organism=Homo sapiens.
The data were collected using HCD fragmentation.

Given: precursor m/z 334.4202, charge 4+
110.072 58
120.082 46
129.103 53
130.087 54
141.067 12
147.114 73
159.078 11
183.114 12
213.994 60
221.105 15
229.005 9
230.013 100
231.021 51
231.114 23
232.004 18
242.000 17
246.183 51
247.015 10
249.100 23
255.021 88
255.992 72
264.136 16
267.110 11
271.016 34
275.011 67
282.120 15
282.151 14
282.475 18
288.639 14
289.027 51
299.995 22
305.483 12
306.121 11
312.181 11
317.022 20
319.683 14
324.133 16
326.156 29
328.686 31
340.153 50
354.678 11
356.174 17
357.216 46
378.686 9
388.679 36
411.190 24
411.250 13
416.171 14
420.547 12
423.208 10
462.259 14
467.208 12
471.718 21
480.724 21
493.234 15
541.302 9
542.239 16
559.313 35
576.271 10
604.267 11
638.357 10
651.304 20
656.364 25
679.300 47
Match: GEHFAHPPSEVK
Conf.: 0.99
Elemental formula: C60H87N17O18
Calculated monoisotopic mass: 1333.6415 Da
Matched intensity: 47%
Bonds covered: 8 of 11
Protein's organism: Homo sapiens
Measured neutral mass: 1333.652 Da
Residues whose order the peaks leave open: G1-H3, F4-A5
Annotation: immonium H 110.072; immonium F 120.082; y1-H2O 129.103; y1-NH3 130.087; y1 147.114; a2 159.078; y2 246.183; b3-H2O 306.121; y6-H2O++ 319.683; b3 324.133; y6++ 328.686; b6++ 340.153; internal-HFA 356.174; y3-H2O 357.216; b7++ 388.679; internal-PPSE 411.190; y4 462.259; b9-H2O++ 471.718; b9++ 480.724; internal-HFAH 493.234; y5-H2O 541.302; b5 542.239; y5 559.313; y6-H2O 638.357; a6 651.304; y6 656.364; b6 679.300